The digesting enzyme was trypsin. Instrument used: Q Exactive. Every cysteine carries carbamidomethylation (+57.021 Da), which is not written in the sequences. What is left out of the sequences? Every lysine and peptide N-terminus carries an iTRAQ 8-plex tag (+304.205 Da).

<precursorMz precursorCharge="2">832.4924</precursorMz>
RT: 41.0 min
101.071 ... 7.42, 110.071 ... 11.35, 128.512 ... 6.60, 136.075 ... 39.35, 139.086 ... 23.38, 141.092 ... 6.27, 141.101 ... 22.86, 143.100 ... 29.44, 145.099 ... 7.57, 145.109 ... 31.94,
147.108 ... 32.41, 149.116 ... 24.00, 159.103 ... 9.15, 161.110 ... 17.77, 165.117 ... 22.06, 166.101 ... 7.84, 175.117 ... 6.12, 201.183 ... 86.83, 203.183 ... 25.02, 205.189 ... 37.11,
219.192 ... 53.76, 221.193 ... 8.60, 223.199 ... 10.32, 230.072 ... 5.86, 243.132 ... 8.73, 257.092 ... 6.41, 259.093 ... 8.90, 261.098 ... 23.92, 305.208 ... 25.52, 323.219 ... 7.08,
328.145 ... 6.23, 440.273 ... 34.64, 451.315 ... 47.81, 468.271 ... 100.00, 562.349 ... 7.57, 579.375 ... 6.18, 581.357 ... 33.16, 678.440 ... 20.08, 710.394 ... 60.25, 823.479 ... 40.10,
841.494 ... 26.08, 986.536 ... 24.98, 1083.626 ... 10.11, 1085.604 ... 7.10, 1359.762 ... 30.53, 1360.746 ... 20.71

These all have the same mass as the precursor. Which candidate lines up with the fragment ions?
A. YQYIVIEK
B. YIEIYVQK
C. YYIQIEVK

B fits best. For the b and y ions, the match counts are 2 for A, 11 for B and 2 for C.

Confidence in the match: 99%
Fragment assignments: 451.32: y1; 579.38: y2; 678.44: y3; 841.49: y4; 1083.63: y6; 468.27: b1; 581.36: b2; 710.39: b3; 823.48: b4; 986.54: b5; 1085.60: b6; 562.35: y2-NH3; 440.27: a1; 243.13: internal IE; 101.07: Q immonium; 136.08: Y immonium; 305.21: tag ion